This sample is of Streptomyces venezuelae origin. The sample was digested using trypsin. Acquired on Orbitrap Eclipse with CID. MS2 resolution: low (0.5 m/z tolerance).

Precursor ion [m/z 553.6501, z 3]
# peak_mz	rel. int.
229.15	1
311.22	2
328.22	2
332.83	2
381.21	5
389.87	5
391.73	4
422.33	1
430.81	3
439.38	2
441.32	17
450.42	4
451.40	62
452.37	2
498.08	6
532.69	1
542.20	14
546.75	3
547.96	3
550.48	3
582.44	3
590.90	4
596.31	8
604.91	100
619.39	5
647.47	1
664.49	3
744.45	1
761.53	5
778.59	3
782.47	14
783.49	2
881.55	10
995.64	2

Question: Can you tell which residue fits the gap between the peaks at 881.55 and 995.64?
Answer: A gap of 114.09 fits asparagine (N), residue mass 114.04.

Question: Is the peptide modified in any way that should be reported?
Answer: Yes (a TMTpro tag on the N-terminus and a TMTpro tag on K10).

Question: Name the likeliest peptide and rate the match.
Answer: [TMTpro]-EGGAYVNNVK[TMTpro] - near certain, 99%

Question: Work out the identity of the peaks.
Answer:
b9++	604.91
y1	451.40
b6++	441.32
b5	782.47
b6	881.55
y4-NH3	761.53
y4++	389.87
b4	619.39
b5++	391.73
y4	778.59
y3	664.49
y2	550.48
y1 M+1	452.37
y5++	439.38
b7	995.64
b5 M+1	783.49

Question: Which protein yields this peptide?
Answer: Tyrosine--tRNA ligase (tyrS, A0A5P2AXT8), residues 377 to 386.

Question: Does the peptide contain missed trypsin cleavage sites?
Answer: It has none.

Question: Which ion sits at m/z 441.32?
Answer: m/z 441.32: b6++, the first 6 residues (EGGAYV), charge 2+.

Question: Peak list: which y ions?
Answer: y1, y2, y3, y4 and y5.